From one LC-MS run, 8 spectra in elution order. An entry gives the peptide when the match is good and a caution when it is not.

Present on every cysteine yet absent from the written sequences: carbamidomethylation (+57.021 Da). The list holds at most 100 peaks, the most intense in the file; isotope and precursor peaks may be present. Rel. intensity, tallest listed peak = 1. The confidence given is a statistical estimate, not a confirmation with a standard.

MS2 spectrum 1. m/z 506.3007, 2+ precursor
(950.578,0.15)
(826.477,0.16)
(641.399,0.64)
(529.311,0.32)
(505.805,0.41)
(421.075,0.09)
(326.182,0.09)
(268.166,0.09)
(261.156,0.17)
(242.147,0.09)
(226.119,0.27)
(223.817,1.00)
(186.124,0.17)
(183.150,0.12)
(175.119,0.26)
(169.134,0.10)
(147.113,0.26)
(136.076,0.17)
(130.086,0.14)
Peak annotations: y(1) +K at 147.113; y(2) +N at 261.156; y(6) at 641.399; y(8) +AN at 826.477; b(2) +GK at 186.124; y(1)-NH3 at 130.086; b(5)-NH3^2 at 226.119; int. PGL at 268.166
Peptide candidates: {"GKANPGLLNK": 0.90}
Monoisotopic mass: 1010.5873 Da

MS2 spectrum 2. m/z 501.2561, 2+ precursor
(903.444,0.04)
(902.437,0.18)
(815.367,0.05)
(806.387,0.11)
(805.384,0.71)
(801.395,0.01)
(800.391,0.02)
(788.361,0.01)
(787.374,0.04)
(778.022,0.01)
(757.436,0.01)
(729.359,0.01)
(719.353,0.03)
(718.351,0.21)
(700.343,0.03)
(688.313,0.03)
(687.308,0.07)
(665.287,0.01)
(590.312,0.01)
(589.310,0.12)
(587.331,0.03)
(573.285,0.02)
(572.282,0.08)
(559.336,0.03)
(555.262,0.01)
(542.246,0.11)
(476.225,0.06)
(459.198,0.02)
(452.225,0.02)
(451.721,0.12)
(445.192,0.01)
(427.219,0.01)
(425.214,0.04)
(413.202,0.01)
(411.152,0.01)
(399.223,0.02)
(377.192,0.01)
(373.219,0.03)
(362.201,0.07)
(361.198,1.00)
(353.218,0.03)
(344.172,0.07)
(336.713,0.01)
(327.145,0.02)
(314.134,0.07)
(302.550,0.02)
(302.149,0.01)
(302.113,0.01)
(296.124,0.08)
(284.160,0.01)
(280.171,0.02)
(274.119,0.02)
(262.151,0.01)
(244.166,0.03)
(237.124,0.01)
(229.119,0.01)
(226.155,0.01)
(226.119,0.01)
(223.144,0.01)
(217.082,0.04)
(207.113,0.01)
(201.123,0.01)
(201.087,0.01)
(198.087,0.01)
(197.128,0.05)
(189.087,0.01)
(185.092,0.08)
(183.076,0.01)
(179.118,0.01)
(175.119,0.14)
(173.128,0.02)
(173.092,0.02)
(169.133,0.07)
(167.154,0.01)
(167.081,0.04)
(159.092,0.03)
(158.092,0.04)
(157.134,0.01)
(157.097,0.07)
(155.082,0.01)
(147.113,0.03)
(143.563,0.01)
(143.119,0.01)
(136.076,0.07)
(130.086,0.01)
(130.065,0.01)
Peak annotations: y(1) +K at 147.113; y(2) +P at 244.166; y(7) at 718.351; y(8) +S at 805.384; y(9) +P at 902.437; y(9)^2 at 451.721; b(2) +VP at 197.128; b(3) +S at 284.160; y(1)-NH3 at 130.086; y(2)-H2O at 226.155; y(8)-H2O at 787.374; y(8)-NH3 at 788.361; b(2)-H2O at 179.118; a(2) at 169.133; y(9)^2 13C at 452.225; y(7) 13C at 719.353; y(8) 13C at 806.387; y(9) 13C at 903.444
Peptide candidates: {"VPSAAANM(ox)PK": 0.50}

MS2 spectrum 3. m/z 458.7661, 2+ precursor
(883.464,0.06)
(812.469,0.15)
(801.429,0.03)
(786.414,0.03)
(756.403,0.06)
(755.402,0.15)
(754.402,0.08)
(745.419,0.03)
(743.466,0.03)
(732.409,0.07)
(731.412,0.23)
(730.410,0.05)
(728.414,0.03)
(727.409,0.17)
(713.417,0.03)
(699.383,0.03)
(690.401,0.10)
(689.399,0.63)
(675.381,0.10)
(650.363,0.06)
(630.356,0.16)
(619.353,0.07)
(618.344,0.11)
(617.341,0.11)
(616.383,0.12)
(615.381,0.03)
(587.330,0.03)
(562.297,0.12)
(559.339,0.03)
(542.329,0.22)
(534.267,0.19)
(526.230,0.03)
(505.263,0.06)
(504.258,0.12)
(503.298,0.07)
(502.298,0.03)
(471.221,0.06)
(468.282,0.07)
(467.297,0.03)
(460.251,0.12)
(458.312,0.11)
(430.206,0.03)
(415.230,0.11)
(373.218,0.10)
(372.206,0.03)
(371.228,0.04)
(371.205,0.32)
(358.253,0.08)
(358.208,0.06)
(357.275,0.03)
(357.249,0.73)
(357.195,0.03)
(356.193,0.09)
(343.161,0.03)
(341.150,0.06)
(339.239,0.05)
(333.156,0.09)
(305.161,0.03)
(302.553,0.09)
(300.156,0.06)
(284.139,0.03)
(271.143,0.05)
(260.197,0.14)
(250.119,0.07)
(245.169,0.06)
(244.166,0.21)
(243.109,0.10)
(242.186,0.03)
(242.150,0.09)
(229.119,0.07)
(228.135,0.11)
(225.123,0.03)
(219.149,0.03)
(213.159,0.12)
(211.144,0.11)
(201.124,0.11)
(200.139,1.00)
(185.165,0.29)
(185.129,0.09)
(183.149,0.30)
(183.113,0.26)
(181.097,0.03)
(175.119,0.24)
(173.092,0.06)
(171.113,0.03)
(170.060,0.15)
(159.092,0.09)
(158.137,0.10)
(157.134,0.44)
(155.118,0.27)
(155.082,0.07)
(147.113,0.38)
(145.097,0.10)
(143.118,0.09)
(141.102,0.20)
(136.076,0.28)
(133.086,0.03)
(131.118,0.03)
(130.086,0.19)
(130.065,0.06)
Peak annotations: y(1) +K at 147.113; y(2) +I at 260.197; y(3) +P at 357.249; y(5) +GQ at 542.329; y(6) +F at 689.399; b(2) +NI at 228.135; y(1)-NH3 at 130.086; y(2)-H2O at 242.186; y(3)-H2O at 339.239; y(4)-H2O at 467.297; y(4)-NH3 at 468.282; a(2) at 200.139; int. FGQ at 333.156; int. FGQP at 430.206; y(3) 13C at 358.253; y(6) 13C at 690.401
Peptide candidates: {"NIFGQPIK": 0.90}
Monoisotopic mass: 915.5178 Da
Probably mixed in: LVNYQHLMPTR, charge 3, m/z 457.91; its peaks: y(1) at 175.119; b(2) at 213.159; y(3) at 373.218; y(4) at 504.258; y(5) at 617.341; y(6) at 754.402

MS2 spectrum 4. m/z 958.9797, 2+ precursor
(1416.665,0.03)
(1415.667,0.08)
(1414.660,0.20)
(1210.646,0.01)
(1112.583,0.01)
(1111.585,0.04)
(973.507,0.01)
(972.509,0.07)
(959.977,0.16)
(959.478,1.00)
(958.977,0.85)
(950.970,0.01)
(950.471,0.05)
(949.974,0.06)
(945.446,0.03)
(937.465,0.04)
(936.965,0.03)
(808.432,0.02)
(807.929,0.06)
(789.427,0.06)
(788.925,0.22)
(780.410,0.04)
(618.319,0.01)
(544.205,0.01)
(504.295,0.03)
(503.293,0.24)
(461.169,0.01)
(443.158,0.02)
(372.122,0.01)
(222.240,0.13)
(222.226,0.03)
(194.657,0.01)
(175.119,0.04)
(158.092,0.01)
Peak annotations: y(1) +R at 175.119; y(5) at 503.293; y(6) +D at 618.319; y(10) at 972.509; y(16)^2 at 807.929; b(4) at 461.169; b(8) at 945.446; b(13) at 1414.660; y(1)-NH3 at 158.092; y(11)-NH3 at 1111.585; y(12)-NH3 at 1210.646; b(3)-H2O at 372.122; b(4)-H2O at 443.158; b(5)-H2O at 544.205; precursor-H2O^2 at 949.974; precursor^2 at 958.977; y(5) 13C at 504.295; y(16)^2 13C at 808.432; precursor-H2O^2 13C at 950.471; precursor-H2O^2 13C2 at 950.970; precursor^2 13C at 959.478; precursor^2 13C2 at 959.977; y(10) 13C at 973.507; y(11)-NH3 13C at 1112.583; b(13) 13C at 1415.667; b(13) 13C2 at 1416.665
Peptide candidates: {"(ac)-MESATQVRPSAVDGTLGR": 0.90}
Monoisotopic mass: 1915.9422 Da

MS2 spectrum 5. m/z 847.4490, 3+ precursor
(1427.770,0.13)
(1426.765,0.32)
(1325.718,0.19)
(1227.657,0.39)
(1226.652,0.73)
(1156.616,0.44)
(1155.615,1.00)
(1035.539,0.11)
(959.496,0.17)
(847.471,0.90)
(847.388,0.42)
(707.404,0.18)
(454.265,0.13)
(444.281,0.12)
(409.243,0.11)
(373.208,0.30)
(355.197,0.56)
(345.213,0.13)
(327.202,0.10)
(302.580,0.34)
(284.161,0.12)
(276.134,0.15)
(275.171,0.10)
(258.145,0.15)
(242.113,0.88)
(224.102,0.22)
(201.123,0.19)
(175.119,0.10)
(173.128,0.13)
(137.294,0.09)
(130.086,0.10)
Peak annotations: y(2) +QK at 275.171; y(6) at 707.404; y(8) +HD at 959.496; y(10) +PV at 1155.615; y(11) +A at 1226.652; y(12) +V at 1325.718; y(13) +T at 1426.765; b(4) at 373.208; y(1)-NH3 at 130.086; y(2)-NH3 at 258.145; b(3)-H2O at 242.113; b(4)-H2O at 355.197; b(5)-H2O at 454.265; a(4) at 345.213; int. SL-CO at 173.128; int. SL at 201.123; y(10) 13C at 1156.616; y(11) 13C at 1227.657; y(13) 13C at 1427.770
Peptide candidates: {"ATSLVVDGGGGSITVAPVHDGYVLQK": 0.90}
Monoisotopic mass: 2539.3282 Da

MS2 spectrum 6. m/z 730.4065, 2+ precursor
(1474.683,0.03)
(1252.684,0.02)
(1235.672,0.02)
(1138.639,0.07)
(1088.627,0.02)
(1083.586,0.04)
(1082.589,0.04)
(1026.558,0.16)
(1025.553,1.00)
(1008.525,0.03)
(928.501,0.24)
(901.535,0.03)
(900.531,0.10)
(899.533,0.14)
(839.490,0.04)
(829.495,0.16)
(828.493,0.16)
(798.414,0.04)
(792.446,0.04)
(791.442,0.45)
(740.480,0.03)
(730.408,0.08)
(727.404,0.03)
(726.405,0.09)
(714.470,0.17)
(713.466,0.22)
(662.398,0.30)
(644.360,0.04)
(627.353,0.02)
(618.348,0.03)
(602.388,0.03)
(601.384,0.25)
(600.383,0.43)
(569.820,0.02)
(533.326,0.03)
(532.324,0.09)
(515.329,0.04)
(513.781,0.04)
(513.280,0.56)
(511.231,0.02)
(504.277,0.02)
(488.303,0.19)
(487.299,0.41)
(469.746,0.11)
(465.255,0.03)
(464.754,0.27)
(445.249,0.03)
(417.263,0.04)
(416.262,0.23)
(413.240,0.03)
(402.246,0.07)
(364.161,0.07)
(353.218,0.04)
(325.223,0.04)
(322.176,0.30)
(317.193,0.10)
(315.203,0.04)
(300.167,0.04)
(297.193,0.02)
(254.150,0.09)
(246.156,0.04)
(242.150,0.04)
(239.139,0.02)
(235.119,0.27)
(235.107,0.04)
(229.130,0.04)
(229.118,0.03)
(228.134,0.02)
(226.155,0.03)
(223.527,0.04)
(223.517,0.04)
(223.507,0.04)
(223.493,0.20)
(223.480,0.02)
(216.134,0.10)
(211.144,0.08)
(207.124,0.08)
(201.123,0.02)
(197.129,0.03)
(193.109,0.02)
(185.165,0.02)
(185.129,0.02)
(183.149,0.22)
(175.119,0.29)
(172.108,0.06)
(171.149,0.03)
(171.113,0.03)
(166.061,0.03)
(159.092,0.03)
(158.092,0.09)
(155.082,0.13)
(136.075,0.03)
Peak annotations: -
Peptide candidates: none found

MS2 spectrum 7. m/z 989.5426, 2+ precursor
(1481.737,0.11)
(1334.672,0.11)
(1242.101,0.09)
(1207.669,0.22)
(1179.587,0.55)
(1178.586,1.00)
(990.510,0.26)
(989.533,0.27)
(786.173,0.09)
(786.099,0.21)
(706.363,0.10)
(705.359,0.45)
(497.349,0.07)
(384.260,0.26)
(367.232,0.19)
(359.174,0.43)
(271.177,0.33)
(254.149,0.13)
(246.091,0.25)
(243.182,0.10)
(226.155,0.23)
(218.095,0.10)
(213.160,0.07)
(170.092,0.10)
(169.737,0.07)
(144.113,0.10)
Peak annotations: -
Peptide candidates: no confident match

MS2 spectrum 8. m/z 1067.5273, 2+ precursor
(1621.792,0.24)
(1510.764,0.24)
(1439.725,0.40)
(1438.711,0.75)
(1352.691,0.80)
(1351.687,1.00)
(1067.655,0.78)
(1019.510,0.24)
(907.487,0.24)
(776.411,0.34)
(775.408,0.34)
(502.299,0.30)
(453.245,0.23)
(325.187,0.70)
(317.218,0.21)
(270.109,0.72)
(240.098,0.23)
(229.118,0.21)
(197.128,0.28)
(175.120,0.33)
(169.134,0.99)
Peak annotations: y(3) +LGK at 317.218; y(5) +NA at 502.299; y(8) +YLE at 907.487; y(12) at 1351.687; y(13) +S at 1438.711; b(3) +GDP at 270.109; y(9)-NH3 at 1019.510; int. PV-CO at 169.134; int. PV at 197.128; int. PVQ at 325.187; int. PVQQ at 453.245; y(12) 13C at 1352.691; y(13) 13C at 1439.725
Peptide candidates: {"GDPVQQASPAFEYLENALGK": 0.80, "GNPVQEASPAFEYLENALGK": 0.10}
Different peptides fit this precursor.

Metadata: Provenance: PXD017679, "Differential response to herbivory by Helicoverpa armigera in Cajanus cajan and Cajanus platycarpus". Species: Cajanus cajan. Sample conditions: material: leaf. Proteins were digested with trypsin. Run on Q Exactive HF.